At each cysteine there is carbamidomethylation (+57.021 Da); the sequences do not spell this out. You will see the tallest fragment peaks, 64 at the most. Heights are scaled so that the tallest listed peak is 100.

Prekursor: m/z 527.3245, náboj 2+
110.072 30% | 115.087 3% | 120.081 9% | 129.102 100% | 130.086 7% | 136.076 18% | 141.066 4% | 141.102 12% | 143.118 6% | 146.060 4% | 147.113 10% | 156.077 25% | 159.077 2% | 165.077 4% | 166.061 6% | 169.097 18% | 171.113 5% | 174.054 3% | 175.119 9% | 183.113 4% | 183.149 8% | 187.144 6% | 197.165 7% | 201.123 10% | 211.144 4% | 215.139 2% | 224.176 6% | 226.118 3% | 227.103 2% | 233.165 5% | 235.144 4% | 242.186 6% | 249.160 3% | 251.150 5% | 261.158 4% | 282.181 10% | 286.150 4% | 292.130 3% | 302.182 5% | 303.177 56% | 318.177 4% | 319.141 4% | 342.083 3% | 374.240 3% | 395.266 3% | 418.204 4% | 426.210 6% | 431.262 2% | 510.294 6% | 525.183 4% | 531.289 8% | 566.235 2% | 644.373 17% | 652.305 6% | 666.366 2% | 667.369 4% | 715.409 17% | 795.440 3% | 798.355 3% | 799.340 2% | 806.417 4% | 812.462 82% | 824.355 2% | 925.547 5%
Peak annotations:
812.462: y7
303.177: y2
715.409: y6
644.373: y5
282.181: int LPA
175.119: y1
531.289: y4
242.186: b2
510.294: int PALLD
224.176: b2-H2O
925.547: y8
418.204: y3
286.150: y2-NH3
795.440: y7-NH3
395.266: int LPAL
431.262: b8-H2O++
ID: KLPALLDQR (confidence 99%)
Monoisotopic mass: 1052.6342 Da
Share of listed intensity explained: 38%
Bond coverage: 8 of 8
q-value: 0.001

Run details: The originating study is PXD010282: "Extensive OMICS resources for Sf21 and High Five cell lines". Species listed for the study: Spodoptera frugiperda and Trichoplusia ni. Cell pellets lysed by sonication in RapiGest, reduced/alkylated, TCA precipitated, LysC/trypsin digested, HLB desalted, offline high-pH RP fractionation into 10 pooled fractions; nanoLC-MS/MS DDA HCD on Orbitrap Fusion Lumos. Experimental condition: strain: Sf21; material: cells; extract: tryptic peptides, high pH reversed-phase prefractionated; method: MaxQuant Andromeda peak list, HCD FTMS. Proteins were proteolysed with trypsin. The peak lists were processed by MaxQuant, which moves fragments of known charge to their 1+ m/z.